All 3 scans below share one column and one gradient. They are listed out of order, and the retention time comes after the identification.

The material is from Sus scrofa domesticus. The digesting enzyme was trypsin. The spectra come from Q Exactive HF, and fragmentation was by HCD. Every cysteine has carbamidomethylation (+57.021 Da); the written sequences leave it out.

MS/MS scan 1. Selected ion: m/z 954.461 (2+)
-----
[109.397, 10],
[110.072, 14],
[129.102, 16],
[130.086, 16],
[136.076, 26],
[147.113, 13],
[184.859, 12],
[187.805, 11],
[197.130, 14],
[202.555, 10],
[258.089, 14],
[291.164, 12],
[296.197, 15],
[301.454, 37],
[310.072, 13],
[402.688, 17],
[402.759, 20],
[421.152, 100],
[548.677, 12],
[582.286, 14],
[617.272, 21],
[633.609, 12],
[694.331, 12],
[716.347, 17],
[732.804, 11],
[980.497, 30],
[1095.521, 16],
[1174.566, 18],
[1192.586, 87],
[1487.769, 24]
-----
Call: CPYPVVPN(deam)GEIVSGFGSK
Certainty: 98%
Peak assignments:
y1-H2O 129.10
y1-NH3 130.09
imm(Y) 136.08
y1 147.11
b2 258.09
y3 291.16
internal PVV 296.20
b3 421.15
y6 582.29
b5 617.27
b6 716.35
y10 980.50
y11 1095.52
y12-H2O 1174.57
y12 1192.59
y15 1487.77
tR = 117.6 min

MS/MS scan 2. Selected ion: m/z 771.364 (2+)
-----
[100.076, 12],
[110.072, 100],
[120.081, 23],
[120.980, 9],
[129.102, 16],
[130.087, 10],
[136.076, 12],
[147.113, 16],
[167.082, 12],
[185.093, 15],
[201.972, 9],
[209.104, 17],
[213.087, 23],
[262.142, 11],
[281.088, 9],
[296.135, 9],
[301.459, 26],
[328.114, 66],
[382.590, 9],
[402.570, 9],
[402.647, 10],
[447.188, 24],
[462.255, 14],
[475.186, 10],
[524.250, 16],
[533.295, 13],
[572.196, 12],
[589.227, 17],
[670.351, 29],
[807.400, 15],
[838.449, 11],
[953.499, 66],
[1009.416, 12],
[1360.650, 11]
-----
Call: PDDFNPSVHASLDK
Certainty: 99%
Peak assignments:
imm(H) 110.07
imm(F) 120.08
y1-H2O 129.10
y1-NH3 130.09
y1 147.11
a2 185.09
internal HA 209.10
b2 213.09
y2 262.14
internal HAS 296.14
b3 328.11
a4 447.19
y4 462.26
b4 475.19
y5 533.30
b5-NH3 572.20
b5 589.23
y6 670.35
y8-H2O 838.45
y9 953.50
tR = 99.5 min

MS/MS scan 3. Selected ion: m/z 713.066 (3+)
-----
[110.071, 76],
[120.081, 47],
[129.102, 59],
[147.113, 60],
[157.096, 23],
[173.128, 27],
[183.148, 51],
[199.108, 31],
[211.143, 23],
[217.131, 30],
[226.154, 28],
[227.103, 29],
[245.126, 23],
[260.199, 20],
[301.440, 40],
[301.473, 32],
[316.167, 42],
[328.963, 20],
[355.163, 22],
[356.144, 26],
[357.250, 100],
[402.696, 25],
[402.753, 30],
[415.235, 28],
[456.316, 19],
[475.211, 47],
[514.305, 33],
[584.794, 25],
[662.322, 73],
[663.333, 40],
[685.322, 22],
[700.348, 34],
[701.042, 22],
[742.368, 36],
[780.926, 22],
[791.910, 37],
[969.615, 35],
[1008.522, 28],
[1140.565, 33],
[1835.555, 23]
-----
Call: GRTCPKPEELPFAVVVPLK
Certainty: 99%
Peak assignments:
imm(F) 120.08
y1-H2O 129.10
y1 147.11
y2 260.20
internal PFA 316.17
internal PEE 356.14
y3 357.25
internal PFAV 415.24
y4 456.32
b4 475.21
internal PFAVV 514.31
b10^2+ 584.79
b6 700.35
b13^2+ 742.37
b14^2+ 791.91
y9 969.62
tR = 102.4 min